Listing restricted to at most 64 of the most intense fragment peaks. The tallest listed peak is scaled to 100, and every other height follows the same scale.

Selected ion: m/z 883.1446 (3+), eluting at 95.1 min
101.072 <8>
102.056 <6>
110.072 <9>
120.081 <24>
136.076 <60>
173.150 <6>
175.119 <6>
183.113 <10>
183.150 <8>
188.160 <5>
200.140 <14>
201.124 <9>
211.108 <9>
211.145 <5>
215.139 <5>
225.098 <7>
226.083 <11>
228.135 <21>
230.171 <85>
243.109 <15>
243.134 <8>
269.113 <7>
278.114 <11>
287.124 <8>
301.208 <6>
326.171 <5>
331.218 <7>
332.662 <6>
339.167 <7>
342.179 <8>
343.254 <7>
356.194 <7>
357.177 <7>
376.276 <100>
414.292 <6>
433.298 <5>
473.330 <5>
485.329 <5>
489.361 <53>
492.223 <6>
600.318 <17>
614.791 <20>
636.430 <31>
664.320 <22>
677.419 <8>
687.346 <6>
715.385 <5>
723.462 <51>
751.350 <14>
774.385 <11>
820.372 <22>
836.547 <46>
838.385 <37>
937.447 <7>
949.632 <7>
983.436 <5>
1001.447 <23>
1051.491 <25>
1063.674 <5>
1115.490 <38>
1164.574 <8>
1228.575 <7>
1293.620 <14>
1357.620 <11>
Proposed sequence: [+229.1629]-TM[+15.9949]ADSSYNLEVQNILSFLK[+229.1629] [0.99]
Modifications: a TMT 6/10/11-plex tag on the N-terminus, oxidation on M2 and a TMT 6/10/11-plex tag on K19; Calculated monoisotopic mass: 2646.3980 Da; Intensity explained: 83%; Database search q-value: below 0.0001; From protein: Fermitin family homolog 2 (Fermt2, Q8CIB5); Position in protein: 479-497; Organism: Mus musculus; Order not shown by the fragments: M2-D4, V11-Q12
Peak assignments:
ion	m/z
y1	376.28
y2	489.36
y3	636.43
y4	723.46
y5	836.55
y6	949.63
y7	1063.67
b1	331.22
b4	664.32
b5	751.35
b6	838.39
b7	1001.45
b8	1115.49
b9	1228.58
b10	1357.62
b4-CH4SO	600.32
b6-CH4SO	774.39
b6-H2O	820.37
b7-CH4SO	937.45
b7-H2O	983.44
b8-CH4SO	1051.49
b9-CH4SO	1164.57
b10-CH4SO	1293.62
internal-LS-H2O	183.11
internal-NL-CO	200.14
internal-LS	201.12
internal-LE-CO	215.14
internal-NL	228.14
internal-QN	243.11
internal-LE	243.13
internal-YN	278.11
internal-NLE-H2O	339.17
internal-VQN	342.18
internal-QNI	356.19
internal-NLE	357.18
Q immonium	101.07
E immonium	102.06
F immonium	120.08
Y immonium	136.08
cleaved tag	230.17

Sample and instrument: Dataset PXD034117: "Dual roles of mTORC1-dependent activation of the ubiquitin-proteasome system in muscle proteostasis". Biological source: Mus musculus. The sample: material: skeletal muscle. Peptides were produced with trypsin as the protease. Analysis was carried out on Q Exactive HF.